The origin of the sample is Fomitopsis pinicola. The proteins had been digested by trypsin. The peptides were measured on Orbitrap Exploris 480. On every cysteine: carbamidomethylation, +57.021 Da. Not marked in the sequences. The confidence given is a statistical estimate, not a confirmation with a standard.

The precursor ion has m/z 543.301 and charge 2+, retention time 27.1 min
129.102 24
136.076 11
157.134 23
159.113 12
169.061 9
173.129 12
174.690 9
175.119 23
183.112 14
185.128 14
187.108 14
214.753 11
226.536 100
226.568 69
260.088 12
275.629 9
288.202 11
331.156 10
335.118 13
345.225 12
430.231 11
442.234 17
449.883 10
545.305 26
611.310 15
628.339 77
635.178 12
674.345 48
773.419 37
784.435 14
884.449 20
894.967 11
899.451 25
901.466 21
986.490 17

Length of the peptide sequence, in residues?
The peptide has 10 residues.

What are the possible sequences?
LAQVEAEVAR (99%)

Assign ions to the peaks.
  157.134 a(2)
  175.119 y(1)
  185.128 b(2)
  345.225 y(3)
  442.234 y(8)-H2O++
  545.305 y(5)
  674.345 y(6)
  773.419 y(7)
  884.449 y(8)-NH3
  901.466 y(8)

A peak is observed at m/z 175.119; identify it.
Identity of m/z 175.119: y(1) - the last residue (R), charge 1+.

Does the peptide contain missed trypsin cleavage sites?
Count: 0.

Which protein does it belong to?
Autophagy-related protein 27 (FOMPIDRAFT_1116252, S8FZ69, Fomitopsis schrenkii), residues 514 to 523.

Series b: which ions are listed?
b2.